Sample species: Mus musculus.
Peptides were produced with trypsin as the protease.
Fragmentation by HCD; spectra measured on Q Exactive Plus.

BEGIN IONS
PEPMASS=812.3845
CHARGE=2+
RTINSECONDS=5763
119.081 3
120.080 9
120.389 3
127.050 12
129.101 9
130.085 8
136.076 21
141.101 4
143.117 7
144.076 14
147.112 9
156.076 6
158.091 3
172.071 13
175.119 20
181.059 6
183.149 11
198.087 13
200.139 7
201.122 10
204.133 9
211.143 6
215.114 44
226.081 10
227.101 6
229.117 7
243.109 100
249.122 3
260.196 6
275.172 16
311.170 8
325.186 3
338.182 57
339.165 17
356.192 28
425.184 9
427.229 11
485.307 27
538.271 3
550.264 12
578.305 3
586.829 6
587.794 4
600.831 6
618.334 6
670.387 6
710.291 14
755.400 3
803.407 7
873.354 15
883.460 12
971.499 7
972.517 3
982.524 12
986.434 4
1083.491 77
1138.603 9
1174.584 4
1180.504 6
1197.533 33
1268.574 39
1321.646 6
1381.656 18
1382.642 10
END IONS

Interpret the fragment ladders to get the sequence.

The precursor m/z of 812.3845 at charge 2+ translates to a neutral mass of 1622.754 Da.

Start at 19.018 (water plus a proton) and follow the y series from the C-terminus:
y1 175.119: +156.101 = R
y2 338.182: +163.063 = Y
y4 550.264: +212.082 = a gap, perhaps D + P
y5 710.291: +160.027 = C(+57.02)
y6 873.354: +163.063 = Y
y7 986.434: +113.080 = L/I
y8 1083.491: +97.057 = P
y9 1197.533: +114.042 = N
y10 1268.574: +71.041 = A
y11 1381.656: +113.082 = L/I
MH+ - last y ion: 242.11 = a gap, perhaps N + Q

b ions in order from the N-terminus, measured from a proton (1.007):
b1 172.071: +171.064 = N with the terminal +57.02
b2 243.109: +71.038 = A
b3 356.192: +113.083 = L/I
b4 427.229: +71.037 = A

Reading, N- to C-terminus: [Carbamidomethyl]-NALANPLYC[Carbamidomethyl]<gap 212.082>YR (unresolved stretches are given as masses). Mass does not tell L from I, so L stands for either.

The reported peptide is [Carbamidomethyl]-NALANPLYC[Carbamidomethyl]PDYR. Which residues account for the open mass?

212.082: PD, 212.080 by calculation
Peptide mass: 1622.751 Da (calculated).

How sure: 0.85
Interpreted peaks: immonium Y (136.076), a1 (144.076), y1-17 (158.091), b1 (172.071), y1 (175.119), internal PL-28 (183.149), internal PL (211.143), a2 (215.114), b2-17 (226.081), b2 (243.109), internal NPL (325.186), y2 (338.182), b3-17 (339.165), b3 (356.192), b4 (427.229), y4 (550.264), y5 (710.291), y6 (873.354), y7 (986.434), y8 (1083.491), y9-17 (1180.504), y9 (1197.533), y10 (1268.574), y11 (1381.656)